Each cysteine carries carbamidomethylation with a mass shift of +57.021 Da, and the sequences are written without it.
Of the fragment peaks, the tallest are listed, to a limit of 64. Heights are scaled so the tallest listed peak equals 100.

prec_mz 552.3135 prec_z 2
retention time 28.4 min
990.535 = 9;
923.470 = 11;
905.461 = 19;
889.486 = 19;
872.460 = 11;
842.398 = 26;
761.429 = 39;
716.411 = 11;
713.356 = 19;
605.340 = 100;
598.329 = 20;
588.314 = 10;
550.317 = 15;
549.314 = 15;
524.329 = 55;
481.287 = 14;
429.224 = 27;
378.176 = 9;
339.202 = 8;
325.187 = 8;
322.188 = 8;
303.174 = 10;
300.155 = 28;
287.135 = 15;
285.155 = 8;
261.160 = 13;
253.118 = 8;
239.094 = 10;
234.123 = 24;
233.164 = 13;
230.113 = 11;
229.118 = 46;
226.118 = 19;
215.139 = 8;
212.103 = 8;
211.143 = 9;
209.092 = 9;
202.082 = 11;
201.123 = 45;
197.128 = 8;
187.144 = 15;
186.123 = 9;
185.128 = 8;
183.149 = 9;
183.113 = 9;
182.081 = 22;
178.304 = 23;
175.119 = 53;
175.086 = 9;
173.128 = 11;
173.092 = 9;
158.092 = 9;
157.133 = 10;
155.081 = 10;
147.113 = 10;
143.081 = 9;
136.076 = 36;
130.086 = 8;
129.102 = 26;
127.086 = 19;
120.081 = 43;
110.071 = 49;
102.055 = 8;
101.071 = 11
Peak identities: 175.119 = y1 +R | 605.340 = y5 | 303.174 = y5(2+) | 761.429 = y7 +GV | 889.486 = y8 +Q | 990.535 = y9 +T | 215.139 = b2 +IT | 158.092 = y1-NH3 | 378.176 = y3-NH3 | 588.314 = y5-NH3 | 872.460 = y8-NH3 | 197.128 = b2-H2O | 325.187 = b3-H2O | 187.144 = a2 | 285.155 = QGV internal | 287.135 = TQG internal | 101.071 = imm. Q | 136.076 = imm. Y
Rank 1: ITQGVPLYGR
Posterior probability: 99%
Modified residues: none; Formula: C50H82N14O14; Calculated mass: 1102.6135 Da; Explained intensity: 32%; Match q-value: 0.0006; From protein: Chitinase (O3P69_011199, A0AAW0STD4); Residues: 259-268; Taxon: Scylla paramamosain; Measured neutral mass: 1102.612 Da; Order not fixed by the main ion series: G4-V5, P6-G9

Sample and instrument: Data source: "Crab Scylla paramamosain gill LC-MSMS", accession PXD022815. The specimen is from Scylla paramamosain. Proteolytic enzyme: trypsin. Fragmentation by HCD; spectra measured on Orbitrap Fusion Lumos.